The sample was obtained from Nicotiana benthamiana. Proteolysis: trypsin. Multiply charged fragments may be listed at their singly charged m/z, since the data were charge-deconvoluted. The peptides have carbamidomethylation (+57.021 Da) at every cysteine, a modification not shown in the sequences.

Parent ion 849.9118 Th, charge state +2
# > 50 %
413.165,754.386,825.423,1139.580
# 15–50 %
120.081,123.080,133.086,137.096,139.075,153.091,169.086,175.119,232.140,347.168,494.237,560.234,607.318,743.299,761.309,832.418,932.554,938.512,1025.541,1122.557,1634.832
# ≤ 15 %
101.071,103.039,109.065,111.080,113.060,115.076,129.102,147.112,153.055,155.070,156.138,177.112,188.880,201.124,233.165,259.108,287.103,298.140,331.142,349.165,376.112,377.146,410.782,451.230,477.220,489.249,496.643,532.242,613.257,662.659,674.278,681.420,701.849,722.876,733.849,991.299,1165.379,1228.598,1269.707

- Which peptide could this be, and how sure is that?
  1. [Gln->pyro-Glu]-QSVDFNSIAFLFDGR [high, 99%]

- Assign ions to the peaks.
  175.119 y1; 232.140 y2; 347.168 y3; 494.237 y4; 607.318 y5; 754.386 y6; 825.423 y7; 938.512 y8; 1025.541 y9; 1139.580 y10; 298.140 b3; 413.165 b4; 560.234 b5; 674.278 b6; 761.309 b7; 1122.557 y10-NH3; 743.299 b7-H2O; 532.242 a5; 201.124 SI internal; 377.146 DFN internal; 101.071 immonium Q; 120.081 immonium F